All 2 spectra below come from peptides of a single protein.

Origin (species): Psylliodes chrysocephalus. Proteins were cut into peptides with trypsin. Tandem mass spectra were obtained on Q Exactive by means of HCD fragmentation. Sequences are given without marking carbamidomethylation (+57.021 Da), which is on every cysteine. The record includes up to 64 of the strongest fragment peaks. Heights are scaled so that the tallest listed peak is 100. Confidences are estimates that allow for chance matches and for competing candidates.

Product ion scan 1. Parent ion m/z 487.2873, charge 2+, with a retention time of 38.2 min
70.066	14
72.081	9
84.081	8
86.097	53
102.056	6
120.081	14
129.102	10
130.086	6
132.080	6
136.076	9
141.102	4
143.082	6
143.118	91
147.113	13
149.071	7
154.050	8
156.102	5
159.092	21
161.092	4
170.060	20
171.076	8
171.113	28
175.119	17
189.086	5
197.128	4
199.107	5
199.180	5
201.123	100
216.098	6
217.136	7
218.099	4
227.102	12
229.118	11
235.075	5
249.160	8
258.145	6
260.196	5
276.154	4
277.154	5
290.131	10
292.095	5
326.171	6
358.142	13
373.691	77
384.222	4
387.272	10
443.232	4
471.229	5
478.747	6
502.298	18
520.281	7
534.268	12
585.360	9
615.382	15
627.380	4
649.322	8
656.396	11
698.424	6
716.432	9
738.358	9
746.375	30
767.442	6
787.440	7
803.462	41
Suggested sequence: GISTLDIVR (confidence 0.99)
Peak identities: immonium V at 72.08, immonium L/I at 86.10, a2 at 143.12, b2 at 171.11, y1 at 175.12, b3 at 258.15, y3 at 387.27, y4 at 502.30, y5 at 615.38, y6-18 at 698.42, y6 at 716.43, y7 at 803.46

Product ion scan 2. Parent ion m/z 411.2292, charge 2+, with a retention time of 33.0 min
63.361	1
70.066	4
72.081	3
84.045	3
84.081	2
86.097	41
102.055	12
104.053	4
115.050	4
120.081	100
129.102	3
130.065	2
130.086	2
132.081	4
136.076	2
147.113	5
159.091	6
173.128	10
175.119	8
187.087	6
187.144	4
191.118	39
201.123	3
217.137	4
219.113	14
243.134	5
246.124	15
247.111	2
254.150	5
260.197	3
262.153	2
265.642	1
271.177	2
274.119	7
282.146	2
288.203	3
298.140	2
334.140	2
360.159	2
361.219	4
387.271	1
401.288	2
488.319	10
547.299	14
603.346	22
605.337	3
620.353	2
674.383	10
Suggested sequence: FAN(+0.98)SLLR (confidence 0.99)
Peak identities: immonium L/I at 86.10, immonium F at 120.08, int. SL-28 at 173.13, y1 at 175.12, a2 at 191.12, int. SL at 201.12, b2 at 219.11, y2-17 at 271.18, y2 at 288.20, b3 at 334.14, y3 at 401.29, y4 at 488.32, y5 at 603.35, y6 at 674.38

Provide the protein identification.
Malate dehydrogenase, mitochondrial (PSYICH_LOCUS1346, A0A9P0CJV0).

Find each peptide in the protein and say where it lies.
GISTLDIVR (167-175), FANSLLR (257-263).

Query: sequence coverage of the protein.
Coverage = 16/335 residues = 5%.